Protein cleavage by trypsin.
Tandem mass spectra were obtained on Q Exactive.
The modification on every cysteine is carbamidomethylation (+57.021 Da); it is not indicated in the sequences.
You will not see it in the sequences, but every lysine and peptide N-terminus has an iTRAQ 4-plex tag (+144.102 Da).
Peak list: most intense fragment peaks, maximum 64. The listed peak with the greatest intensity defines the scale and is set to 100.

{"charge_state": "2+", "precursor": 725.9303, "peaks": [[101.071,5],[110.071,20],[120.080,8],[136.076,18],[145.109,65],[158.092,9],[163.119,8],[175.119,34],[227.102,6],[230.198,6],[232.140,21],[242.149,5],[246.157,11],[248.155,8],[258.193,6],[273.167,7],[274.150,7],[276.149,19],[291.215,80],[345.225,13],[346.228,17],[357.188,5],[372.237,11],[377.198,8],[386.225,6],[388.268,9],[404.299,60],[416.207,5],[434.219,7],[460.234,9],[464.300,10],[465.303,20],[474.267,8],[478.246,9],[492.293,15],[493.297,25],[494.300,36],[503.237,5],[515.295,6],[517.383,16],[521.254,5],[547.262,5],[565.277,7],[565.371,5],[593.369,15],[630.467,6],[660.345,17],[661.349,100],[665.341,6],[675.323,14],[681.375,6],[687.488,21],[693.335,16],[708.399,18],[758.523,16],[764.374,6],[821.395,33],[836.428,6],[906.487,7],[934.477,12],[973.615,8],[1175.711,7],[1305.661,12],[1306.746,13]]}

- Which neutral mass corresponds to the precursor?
  1449.846 Da [(m/z − 1.00728) × 2].

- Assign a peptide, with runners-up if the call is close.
  MTTSQAGLILK - very high

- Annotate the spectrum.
  y1 +K = 291.215; y2 +L = 404.299; y3 +I = 517.383; y4 +L = 630.467; y5 +G = 687.488; y6 +A = 758.523; y8 +SQ = 973.615; y10 +TT = 1175.711; b1 +M = 276.149; b2 +T = 377.198; b3 +T = 478.246; b4 +S = 565.277; b5 +Q = 693.335; b6 +A = 764.374; b7 +G = 821.395; b8 +L = 934.477; b3-18 = 460.234; b4-18 = 547.262; b5-18 = 675.323; a1 = 248.155; a5 = 665.341; a8 = 906.487; int AGL = 242.149; immonium Q = 101.071; cleaved tag = 145.109

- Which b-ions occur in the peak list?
  b1, b2, b3, b4, b5, b6, b7 and b8.

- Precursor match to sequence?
  A theoretical m/z of 725.9307 puts the error at -0.6 ppm.

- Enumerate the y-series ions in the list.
  y1, y2, y3, y4, y5, y6, y8 and y10.

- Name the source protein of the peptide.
  Cell adhesion molecule CEACAM2 (Ceacam2, Q925P2), residues 370 to 380.